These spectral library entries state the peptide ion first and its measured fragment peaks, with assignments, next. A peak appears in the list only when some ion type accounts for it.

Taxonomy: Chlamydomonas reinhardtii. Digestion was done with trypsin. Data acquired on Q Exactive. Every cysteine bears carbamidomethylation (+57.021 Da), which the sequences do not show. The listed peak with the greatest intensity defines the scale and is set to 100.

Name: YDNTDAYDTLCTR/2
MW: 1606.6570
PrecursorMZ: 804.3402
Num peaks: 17
276.170 9 y(2)
331.128 20 internal-DNT
393.139 9 b(3)
402.162 9 internal-NTDA
436.205 7 y(3)
494.190 10 b(4)
549.278 32 y(4)
591.209 14 b(5)-H2O
609.212 52 b(5)
650.322 43 y(5)
663.231 4 b(6)-NH3
680.257 8 b(6)
765.360 19 y(6)
928.420 100 y(7)
999.465 30 y(8)
1114.479 42 y(9)
1197.519 9 y(10)-H2O
Confidence: almost certain, 99%